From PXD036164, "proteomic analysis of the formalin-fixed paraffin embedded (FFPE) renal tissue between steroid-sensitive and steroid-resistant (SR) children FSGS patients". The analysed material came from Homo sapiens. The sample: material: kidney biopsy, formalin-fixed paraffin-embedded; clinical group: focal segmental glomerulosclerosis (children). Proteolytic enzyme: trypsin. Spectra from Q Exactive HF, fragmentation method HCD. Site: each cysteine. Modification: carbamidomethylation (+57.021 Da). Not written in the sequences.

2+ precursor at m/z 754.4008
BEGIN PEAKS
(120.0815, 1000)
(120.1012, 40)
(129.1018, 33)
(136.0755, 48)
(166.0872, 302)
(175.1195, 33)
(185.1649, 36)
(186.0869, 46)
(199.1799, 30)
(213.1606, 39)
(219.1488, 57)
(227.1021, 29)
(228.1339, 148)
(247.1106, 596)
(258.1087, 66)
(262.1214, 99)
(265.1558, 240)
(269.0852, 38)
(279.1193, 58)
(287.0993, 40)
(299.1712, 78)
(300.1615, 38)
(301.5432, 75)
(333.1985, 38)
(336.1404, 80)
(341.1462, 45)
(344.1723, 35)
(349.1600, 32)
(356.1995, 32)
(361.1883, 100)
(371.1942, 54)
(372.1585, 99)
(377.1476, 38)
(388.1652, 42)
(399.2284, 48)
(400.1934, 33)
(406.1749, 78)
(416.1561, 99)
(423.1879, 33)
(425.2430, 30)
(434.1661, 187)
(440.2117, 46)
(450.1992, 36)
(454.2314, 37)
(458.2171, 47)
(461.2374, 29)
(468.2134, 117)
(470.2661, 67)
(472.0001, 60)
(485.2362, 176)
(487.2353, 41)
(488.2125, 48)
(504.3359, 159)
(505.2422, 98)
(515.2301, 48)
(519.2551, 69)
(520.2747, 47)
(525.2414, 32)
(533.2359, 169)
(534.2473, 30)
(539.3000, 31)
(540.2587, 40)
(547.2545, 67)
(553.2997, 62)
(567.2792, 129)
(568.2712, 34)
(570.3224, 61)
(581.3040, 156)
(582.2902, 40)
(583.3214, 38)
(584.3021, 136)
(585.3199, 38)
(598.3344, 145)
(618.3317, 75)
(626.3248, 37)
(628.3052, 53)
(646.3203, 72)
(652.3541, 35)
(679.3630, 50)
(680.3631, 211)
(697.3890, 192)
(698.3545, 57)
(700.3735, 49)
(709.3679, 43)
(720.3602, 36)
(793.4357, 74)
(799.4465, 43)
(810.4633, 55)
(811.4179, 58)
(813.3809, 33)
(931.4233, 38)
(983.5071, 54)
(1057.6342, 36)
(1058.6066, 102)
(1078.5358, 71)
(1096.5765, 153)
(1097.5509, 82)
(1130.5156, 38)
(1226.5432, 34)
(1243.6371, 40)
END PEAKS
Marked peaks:
ion	m/z
immonium F	120.0815
y1	166.0872
b2	228.1339
AGE internal	258.1087
GGF internal	262.1214
y2	265.1558
GDGG internal	287.0993
b3	299.1712
b4	356.1995
GGFV internal	361.1883
AGEI internal	371.1942
DGGF internal	377.1476
GEIV internal	399.2284
b5-NH3	468.2134
b5	485.2362
b6-NH3	581.3040
b7-NH3	680.3631
b7	697.3890
b8-NH3	793.4357
b8	810.4633
b12-H2O	1078.5358
b12	1096.5765
b13	1243.6371
Interpretation: LNAGEIVIGDGGFVF
Match confidence: 98%
Also possible: none found
PTMs: none
Calculated mass: 1506.7718 Da
Intensity explained: 41%
Cleavages seen: 9 of 14
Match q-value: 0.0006
Protein's organism: Homo sapiens
Observed mass: 1506.787 Da